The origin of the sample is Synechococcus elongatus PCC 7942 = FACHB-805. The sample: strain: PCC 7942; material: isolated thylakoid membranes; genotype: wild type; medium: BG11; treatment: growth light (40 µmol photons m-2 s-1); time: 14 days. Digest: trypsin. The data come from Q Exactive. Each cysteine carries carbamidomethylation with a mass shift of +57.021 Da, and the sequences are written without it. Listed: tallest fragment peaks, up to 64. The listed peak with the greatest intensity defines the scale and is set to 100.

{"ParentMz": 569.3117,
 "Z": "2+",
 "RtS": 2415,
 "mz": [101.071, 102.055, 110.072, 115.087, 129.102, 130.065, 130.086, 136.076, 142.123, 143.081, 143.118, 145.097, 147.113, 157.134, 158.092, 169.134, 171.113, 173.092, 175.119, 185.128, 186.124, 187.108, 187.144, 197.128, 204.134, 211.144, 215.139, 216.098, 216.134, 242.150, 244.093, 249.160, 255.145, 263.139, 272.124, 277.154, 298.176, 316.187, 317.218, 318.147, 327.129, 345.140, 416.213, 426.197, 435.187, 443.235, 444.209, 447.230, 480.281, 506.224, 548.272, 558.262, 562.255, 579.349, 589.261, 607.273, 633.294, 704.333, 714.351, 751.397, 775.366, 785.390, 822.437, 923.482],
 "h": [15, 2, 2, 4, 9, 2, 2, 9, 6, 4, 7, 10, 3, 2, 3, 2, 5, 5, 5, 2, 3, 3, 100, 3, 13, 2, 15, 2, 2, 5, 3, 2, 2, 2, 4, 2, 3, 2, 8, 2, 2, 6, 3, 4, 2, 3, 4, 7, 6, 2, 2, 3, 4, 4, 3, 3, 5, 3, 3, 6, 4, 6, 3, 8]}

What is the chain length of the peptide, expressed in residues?
Its length is 11 residues.

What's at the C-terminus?
Lysine (K).

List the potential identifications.
TITAGDVYIGK, probability 99%

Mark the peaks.
129.102 is y1-H2O | 130.086 is y1-NH3 | 136.076 is imm. Y | 143.118 is IG-CO internal | 145.097 is TA-CO internal | 147.113 is y1 | 171.113 is IG internal | 173.092 is TA internal | 186.124 is y2-H2O | 187.108 is y2-NH3 | 187.144 is a2 | 197.128 is b2-H2O | 204.134 is y2 | 215.139 is b2 | 244.093 is AGD internal | 249.160 is YI-CO internal | 263.139 is VY internal | 272.124 is GDV internal | 277.154 is YI internal | 298.176 is b3-H2O | 316.187 is b3 | 317.218 is y3 | 345.140 is TAGD internal | 435.187 is GDVY internal | 480.281 is y4 | 579.349 is y5 | 751.397 is y7 | 822.437 is y8 | 923.482 is y9
Probably co-isolated: SKTPLTEAVAAADSQGR [z=3] - 175.119 is y1 | 216.134 is b2 | 447.230 is y4 | 562.255 is y5 | 633.294 is y6 | 704.333 is y7 | 775.366 is y8